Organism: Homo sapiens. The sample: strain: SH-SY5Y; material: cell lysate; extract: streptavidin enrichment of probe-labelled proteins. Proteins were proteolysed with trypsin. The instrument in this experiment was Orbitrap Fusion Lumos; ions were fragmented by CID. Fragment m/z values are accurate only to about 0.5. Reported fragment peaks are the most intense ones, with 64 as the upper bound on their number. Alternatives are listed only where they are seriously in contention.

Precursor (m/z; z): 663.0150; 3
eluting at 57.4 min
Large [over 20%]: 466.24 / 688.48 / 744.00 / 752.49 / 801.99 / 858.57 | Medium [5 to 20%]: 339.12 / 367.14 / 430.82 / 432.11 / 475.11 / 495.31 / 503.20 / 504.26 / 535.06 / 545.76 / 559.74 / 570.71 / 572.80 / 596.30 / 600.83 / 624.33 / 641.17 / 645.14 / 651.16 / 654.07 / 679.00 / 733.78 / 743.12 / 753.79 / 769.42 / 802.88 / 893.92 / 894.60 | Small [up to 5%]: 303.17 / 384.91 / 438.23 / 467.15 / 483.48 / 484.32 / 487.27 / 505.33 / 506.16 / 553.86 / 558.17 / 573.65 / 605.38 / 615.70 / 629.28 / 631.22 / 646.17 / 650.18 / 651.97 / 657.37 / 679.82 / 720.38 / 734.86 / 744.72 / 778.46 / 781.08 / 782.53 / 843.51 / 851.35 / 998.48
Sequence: EAALVQQEEEK[+229.1629]AEQR, very high
Modified residues: a TMT 6/10/11-plex tag on K11; Chemical formula: C80[13C]4H140N23[15N]O31; Theoretical neutral mass: 1986.0221 Da; Mass error: +0.5 ppm; Cleavages seen: 11 of 14; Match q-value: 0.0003; Source protein: Spliceosome associated factor 3, U4/U6 recycling protein (SART3, Q15020); Protein positions: 587-601
Matched peaks: 752.49 [y10^2+] | 801.99 [y11^2+] | 688.48 [y9^2+] | 858.57 [y12^2+] | 466.24 [b5-H2O] | 367.14 [b4-H2O] | 624.33 [y8^2+] | 743.12 [b11^2+] | 572.80 [y12^3+] | 503.20 [y4] | 769.42 [b12-H2O^2+] | 559.74 [y7^2+] | 535.06 [y11^3+] | 893.92 [y13^2+] | 432.11 [y3] | 303.17 [y2] | 778.46 [b12^2+] | 467.15 [b5-H2O isotope] | 998.48 [b9]